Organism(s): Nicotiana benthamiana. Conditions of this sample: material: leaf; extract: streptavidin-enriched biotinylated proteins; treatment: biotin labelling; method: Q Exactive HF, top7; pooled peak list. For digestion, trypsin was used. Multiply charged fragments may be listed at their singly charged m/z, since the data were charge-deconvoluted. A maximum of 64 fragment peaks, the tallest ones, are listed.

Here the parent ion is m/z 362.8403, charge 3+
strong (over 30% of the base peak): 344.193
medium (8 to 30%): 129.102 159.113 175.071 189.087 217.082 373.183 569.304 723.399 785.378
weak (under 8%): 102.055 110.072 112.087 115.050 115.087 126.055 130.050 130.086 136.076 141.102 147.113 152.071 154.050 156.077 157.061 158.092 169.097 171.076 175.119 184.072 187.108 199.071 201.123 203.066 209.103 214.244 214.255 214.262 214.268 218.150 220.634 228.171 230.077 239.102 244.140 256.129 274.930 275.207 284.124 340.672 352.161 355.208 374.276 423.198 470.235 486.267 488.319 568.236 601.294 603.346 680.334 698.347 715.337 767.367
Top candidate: DSVSEVDHAK [0.99]
Modifications: none | Elemental formula: C44H71N13O19 | Bonds covered: 8 of 9 | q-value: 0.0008 | Protein match: Clustered mitochondria protein homolog isoform X1 (LOC104214095, A0A1U7V186) | Observed mass: 1085.499 Da | Order not fixed by the main ion series: D1-S2
Peak identities: 102.055: imm(E); 110.072: imm(H); 129.102: y1-H2O; 130.086: y1-NH3; 147.113: y1; 175.071: a2; 201.123: y2-NH3; 203.066: b2; 218.150: y2; 284.124: b3-H2O; 340.672: y6-H2O++; 352.161: internal VDH; 355.208: y3; 423.198: internal VDHA; 470.235: y4; 569.304: y5; 680.334: y6-H2O; 698.347: y6; 767.367: y7-H2O; 785.378: y7